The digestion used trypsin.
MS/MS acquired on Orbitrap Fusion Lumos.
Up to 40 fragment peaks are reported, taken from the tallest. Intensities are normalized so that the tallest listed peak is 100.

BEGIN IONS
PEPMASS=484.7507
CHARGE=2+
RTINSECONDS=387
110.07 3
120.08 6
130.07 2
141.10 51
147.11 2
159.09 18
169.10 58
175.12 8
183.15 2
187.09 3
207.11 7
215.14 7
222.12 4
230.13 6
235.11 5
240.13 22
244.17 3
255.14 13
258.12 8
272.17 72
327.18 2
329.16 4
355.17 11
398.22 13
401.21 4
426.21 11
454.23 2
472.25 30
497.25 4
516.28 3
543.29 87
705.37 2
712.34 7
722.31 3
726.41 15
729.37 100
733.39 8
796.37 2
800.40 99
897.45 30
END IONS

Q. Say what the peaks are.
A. 175.12 = y1+ +R | 272.17 = y2+ +P | 401.21 = y3+ +E | 472.25 = y4+ +A | 543.29 = y5+ +A | 729.37 = y6+ +W | 800.40 = y7+ +A | 897.45 = y8+ +P | 169.10 = b2+ +AP | 240.13 = b3+ +A | 426.21 = b4+ +W | 497.25 = b5+ +A | 255.14 = y2-NH3+ | 712.34 = y6-NH3+ | 222.12 = b3-H2O+ | 141.10 = a2+ | 398.22 = a4+ | 230.13 = int. AW-CO | 258.12 = int. AW | 329.16 = int. AWA | 355.17 = int. PAW | 159.09 = immonium W

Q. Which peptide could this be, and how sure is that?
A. APAWAAEPR - 99%

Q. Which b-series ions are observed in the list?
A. b2, b3, b4 and b5.